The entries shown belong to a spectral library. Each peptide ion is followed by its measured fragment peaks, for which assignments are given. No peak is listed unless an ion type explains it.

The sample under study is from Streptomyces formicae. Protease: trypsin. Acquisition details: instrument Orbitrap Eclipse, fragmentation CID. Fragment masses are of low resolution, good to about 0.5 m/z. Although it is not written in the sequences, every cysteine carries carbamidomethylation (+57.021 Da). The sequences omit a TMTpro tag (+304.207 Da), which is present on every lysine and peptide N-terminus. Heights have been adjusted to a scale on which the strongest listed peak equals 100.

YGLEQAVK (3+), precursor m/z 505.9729
311.20;15 [y3^2+]
384.21;9 [b4^2+]
448.19;100 [b5^2+]
451.24;42 [y1]
452.24;8 [y1 M+1]
496.33;8 [y6^2+]
533.31;29 [b7^2+ or y2-NH3]
620.46;3 [b3-H2O]
621.45;32 [y3]
622.42;6 [y3 M+1]
895.51;21 [b5]
896.52;7 [b5 M+1]
How sure: 90%

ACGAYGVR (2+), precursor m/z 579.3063
175.17;12 [y1]
314.16;18 [y3-NH3]
348.20;10 [a1]
376.23;37 [b1]
477.25;16 [y4-NH3]
494.28;12 [y4]
536.21;17 [b2]
570.25;100 [prec-H2O^2+]
622.30;18 [y6]
664.33;56 [b4]
782.36;59 [y7]
827.40;56 [b5]
884.34;61 [b6]
983.45;97 [b7]
984.32;9 [b7 M+1]
How sure: 98%

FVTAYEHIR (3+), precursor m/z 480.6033
175.07;13 [y1]
213.11;9 [y3^2+]
288.17;20 [y2]
359.22;75 [y5^2+]
362.23;10 [b4^2+]
394.78;55 [y6^2+]
407.20;11 [y3-H2O]
425.29;66 [y3]
445.70;100 [y7^2+]
452.26;50 [b1]
474.58;73 [prec-H2O^3+]
551.35;84 [b2]
552.34;10 [b2 M+1]
554.28;86 [y4]
555.19;15 [y4 M+1]
576.81;24 [b7^2+]
633.31;35 [b8^2+]
634.36;54 [b3-H2O]
635.41;9 [b3-H2O M+1]
652.43;46 [b3]
653.36;10 [b3 M+1]
705.37;7 [b4-H2O]
717.36;100 [y5]
718.34;25 [y5 M+1]
723.43;79 [b4]
724.40;21 [b4 M+1]
788.39;43 [y6]
789.43;13 [y6 M+1]
886.47;8 [b5]
889.41;9 [y7]
1015.65;9 [b6]
How sure: 99%

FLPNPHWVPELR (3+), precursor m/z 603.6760
288.21;78 [y2]
505.76;71 [b6^2+]
517.23;50 [y8^2+]
565.38;40 [b2]
574.44;34 [y9^2+]
595.42;48 [y5-H2O]
613.37;44 [y5]
648.85;66 [b8^2+]
761.89;100 [b10^2+]
776.46;87 [b4]
799.45;79 [y6]
How sure: 99%